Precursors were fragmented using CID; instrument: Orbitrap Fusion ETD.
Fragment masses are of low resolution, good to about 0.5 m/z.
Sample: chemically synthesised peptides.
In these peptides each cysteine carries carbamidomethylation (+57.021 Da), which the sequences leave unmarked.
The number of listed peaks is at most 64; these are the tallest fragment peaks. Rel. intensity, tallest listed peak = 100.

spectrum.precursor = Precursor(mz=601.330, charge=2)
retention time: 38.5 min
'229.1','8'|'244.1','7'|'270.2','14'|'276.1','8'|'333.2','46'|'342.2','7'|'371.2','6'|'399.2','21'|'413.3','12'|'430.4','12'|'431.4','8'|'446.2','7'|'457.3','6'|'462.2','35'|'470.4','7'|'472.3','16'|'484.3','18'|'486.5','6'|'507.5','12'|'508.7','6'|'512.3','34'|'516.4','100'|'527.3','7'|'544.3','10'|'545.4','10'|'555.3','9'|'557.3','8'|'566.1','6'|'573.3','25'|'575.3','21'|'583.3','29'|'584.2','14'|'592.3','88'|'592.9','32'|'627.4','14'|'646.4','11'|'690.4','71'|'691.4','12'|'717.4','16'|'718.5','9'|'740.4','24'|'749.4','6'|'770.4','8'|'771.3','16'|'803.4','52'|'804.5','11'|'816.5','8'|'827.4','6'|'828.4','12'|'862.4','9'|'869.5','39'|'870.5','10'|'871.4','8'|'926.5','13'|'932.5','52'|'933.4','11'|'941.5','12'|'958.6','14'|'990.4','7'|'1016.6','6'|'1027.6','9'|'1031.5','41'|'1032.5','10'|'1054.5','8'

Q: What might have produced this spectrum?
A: {"AVVELDLEGTR": "99%"}

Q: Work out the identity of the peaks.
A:
276.1  y2
333.2  y3
462.2  y4
575.3  y5
690.4  y6
803.4  y7
932.5  y8
1031.5  y9
516.4  y9^2
270.2  b3
399.2  b4
512.3  b5
627.4  b6
740.4  b7
869.5  b8
926.5  b9
1027.6  b10
557.3  y5-H2O
371.2  a4
484.3  a5
592.3  p-H2O^2
691.4  y6 isotope
804.5  y7 isotope
870.5  b8 isotope
933.4  y8 isotope
1032.5  y9 isotope

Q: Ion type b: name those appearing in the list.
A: b3, b4, b5, b6, b7, b8, b9 and b10.

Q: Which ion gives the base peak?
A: m/z: 516.4 | Ion: y9^2 | Description: the last 9 residues (VELDLEGTR), charge 2+

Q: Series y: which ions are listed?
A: y2, y3, y4, y5, y6, y7, y8 and y9.